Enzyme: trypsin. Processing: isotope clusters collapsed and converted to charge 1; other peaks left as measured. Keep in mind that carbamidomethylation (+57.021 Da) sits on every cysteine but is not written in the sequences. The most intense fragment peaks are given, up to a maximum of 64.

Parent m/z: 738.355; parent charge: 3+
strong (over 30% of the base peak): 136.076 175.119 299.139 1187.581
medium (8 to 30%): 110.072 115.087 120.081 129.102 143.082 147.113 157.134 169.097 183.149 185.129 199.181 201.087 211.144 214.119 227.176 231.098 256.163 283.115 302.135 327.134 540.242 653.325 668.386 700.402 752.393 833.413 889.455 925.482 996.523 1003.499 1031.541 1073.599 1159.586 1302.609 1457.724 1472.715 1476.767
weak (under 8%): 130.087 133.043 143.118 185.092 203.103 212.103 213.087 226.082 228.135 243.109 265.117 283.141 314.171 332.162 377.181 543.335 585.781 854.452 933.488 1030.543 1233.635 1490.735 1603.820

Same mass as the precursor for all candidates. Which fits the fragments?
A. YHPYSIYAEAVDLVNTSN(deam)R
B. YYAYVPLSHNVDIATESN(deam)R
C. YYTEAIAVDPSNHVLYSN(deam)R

YYTEAIAVDPSNHVLYSN(deam)R, labeled C. How many b and y ions does each candidate match? 2 for A, 3 for B and 11 for C.

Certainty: secure
Peaks accounted for:
ion	m/z
imm. H	110.07
imm. Y	136.08
int AI-CO	157.13
y1	175.12
int PS	185.09
int AI	185.13
int EA	201.09
int TE-CO	203.10
int DP	213.09
int TE	231.10
int AIA	256.16
int YT	265.12
a2	299.14
int TEA	302.14
int EAI	314.17
b2	327.13
y3	377.18
y4	540.24
y10-NH3^2+	585.78
y5	653.33
y6	752.39
y7	889.46
y8	1003.50
y10	1187.58
y11	1302.61
y13	1472.72